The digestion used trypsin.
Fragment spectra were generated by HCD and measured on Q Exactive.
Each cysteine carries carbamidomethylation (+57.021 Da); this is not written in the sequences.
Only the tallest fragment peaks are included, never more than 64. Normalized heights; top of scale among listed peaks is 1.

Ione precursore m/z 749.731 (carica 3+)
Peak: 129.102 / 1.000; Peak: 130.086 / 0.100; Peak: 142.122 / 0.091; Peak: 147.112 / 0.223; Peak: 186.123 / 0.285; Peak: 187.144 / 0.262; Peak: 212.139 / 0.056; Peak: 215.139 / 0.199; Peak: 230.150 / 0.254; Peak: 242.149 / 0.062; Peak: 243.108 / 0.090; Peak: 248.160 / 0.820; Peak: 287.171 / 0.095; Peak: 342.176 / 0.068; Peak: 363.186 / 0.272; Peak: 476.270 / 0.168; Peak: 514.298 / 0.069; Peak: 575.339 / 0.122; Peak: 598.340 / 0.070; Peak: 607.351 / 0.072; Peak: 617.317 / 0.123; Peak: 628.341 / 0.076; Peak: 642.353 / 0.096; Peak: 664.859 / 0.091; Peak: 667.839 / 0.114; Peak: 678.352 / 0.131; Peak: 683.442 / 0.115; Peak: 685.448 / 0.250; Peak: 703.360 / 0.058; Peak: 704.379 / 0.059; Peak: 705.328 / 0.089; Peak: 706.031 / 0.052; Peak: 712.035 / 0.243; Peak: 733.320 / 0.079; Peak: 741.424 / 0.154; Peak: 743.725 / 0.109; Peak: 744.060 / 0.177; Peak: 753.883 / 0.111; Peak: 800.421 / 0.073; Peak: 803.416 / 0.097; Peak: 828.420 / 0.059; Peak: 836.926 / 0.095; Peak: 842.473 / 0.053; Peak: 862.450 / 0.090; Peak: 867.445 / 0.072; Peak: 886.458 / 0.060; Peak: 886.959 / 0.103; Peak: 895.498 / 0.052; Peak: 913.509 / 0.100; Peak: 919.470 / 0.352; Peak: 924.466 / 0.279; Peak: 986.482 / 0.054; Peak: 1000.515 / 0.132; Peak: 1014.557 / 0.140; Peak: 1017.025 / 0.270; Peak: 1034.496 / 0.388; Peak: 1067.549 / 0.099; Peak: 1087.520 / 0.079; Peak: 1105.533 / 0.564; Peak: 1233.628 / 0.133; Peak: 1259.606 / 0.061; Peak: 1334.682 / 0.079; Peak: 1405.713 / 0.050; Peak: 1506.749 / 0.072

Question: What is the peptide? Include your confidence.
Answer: ITGKNQVTATKADGGTQ[Deamidated]VIDTK
Confidence: 0.99

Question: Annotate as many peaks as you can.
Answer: y_1-H2O = 129.102; y_1-NH3 = 130.086; y_1 = 147.112; int(GK) = 186.123; a_2 = 187.144; b_2 = 215.139; y_2-H2O = 230.150; int(NQ) = 243.108; y_2 = 248.160; int(TGK) = 287.171; int(NQV) = 342.176; y_3 = 363.186; y_4 = 476.270; b_5 = 514.298; y_5 = 575.339; b_12-H2O²⁺ = 598.340; b_12²⁺ = 607.351; y_12²⁺ = 617.317; b_6 = 642.353; b_13²⁺ = 664.859; y_13²⁺ = 667.839; y_20³⁺ = 678.352; y_14²⁺ = 703.360; y_6 = 704.379; y_21³⁺ = 712.035; b_7 = 741.424; parent-H2O³⁺ = 743.725; parent-NH3³⁺ = 744.060; y_15²⁺ = 753.883; y_16²⁺ = 803.416; b_17-NH3²⁺ = 828.420; b_17²⁺ = 836.926; b_8 = 842.473; y_8 = 862.450; y_17²⁺ = 867.445; b_18²⁺ = 886.458; b_18²⁺ M+1 = 886.959; b_9-H2O = 895.498; b_9 = 913.509; y_9 = 919.470; y_18²⁺ = 924.466; b_20²⁺ = 1000.515; b_10 = 1014.557; y_20²⁺ = 1017.025; y_10 = 1034.496; y_21²⁺ = 1067.549; y_11-H2O = 1087.520; y_11 = 1105.533; y_12 = 1233.628; y_13 = 1334.682; y_14 = 1405.713; y_15 = 1506.749